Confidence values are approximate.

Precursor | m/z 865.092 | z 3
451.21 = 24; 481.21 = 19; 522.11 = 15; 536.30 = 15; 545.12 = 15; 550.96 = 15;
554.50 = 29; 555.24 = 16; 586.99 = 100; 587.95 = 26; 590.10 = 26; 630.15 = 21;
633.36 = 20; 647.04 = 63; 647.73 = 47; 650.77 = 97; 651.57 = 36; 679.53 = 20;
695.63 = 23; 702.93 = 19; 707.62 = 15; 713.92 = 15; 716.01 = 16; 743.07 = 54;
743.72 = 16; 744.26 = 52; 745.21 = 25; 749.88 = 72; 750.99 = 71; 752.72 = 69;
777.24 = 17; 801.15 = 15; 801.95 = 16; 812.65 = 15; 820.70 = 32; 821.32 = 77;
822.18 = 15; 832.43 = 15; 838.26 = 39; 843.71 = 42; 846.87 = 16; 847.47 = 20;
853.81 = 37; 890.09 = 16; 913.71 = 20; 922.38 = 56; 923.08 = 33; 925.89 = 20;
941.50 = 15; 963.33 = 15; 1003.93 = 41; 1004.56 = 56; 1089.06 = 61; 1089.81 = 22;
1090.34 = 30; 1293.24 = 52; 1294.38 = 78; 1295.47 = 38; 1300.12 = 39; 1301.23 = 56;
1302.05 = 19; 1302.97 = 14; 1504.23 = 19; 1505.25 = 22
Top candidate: [+304.2071]-DPIIFAM[+15.9949]ANPNPEIM[+31.9898]PEDAR
Est. probability: 40%
Not ruled out: none close
Observed mass: 2592.254 Da
Peak identities:
y5	586.99
y6	749.88
y9	1089.06
y9++	545.12
y11	1300.12
y11++	650.77
y12++	707.62
y16++	925.89
b3	630.15
b5	890.09
b9	1293.24
b10++	695.63
b11++	752.72
b12++	801.15
b14++	922.38
b15++	1003.93
b4 or y13++	743.07
y5 iso1	587.95

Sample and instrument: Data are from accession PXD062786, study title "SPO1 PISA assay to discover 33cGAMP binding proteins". In terms of species, the sample is from Bacillus phage SPO1. Conditions of this sample: material: phage-infected cell lysate; extract: soluble protein after heat treatment (PISA); multiplexed conditions: buffer control, 3′3′-cGAMP 200 µM, 3′3′-cGG 200 µM; heat gradient 48–58 °C. Protein digestion was performed with trypsin. Acquired on Orbitrap Eclipse with CID. MS2 resolution: low (0.5 m/z tolerance).